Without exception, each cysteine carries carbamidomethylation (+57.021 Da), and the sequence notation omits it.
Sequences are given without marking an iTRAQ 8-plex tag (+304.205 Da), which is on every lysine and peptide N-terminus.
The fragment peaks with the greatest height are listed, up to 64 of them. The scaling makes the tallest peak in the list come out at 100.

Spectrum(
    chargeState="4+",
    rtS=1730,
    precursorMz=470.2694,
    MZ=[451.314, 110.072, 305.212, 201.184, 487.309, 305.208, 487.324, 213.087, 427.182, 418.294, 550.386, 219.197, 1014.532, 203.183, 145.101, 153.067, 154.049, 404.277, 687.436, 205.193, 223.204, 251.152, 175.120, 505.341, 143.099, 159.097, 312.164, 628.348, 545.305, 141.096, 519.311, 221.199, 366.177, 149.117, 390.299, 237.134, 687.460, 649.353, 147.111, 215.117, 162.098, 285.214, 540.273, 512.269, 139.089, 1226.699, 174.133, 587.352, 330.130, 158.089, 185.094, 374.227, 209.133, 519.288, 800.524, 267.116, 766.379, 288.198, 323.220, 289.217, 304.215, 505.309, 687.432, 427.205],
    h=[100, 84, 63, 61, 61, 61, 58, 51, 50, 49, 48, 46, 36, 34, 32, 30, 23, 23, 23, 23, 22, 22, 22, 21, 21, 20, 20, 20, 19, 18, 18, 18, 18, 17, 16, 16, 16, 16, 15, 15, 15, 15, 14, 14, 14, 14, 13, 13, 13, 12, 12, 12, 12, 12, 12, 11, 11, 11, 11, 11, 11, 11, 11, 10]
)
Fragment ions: 451.31 = y1, 550.39 = y2, 687.44 = y3, 800.52 = y4, 1226.70 = y8, 418.29 = b1, 487.31 = b2-H2O, 1014.53 = b7-CH4SO, 390.30 = a1, 330.13 = DVD internal, 366.18 = DLH internal, 427.18 = PDVD internal, 110.07 = Imm-H, 305.21 = whole tag
Best hit: ISM(ox)PDVDLHVK 0.99
Molecular formula: C69[13C]14H140N20[15N]2O24S
Error: -3.0 ppm
Matched intensity: 36%
Backbone bonds with an ion: 6 of 10
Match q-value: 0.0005
Taxon: Felis catus
Precursor neutral mass: 1877.048 Da
Order taken from the database: S2-M3, P4-D7

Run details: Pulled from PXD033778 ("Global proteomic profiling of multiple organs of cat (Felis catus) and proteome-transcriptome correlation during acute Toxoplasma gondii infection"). Organism(s): Felis catus. Recorded for this sample: time: 7 days post-infection. Cleavage enzyme: trypsin. These spectra were measured on TripleTOF 5600.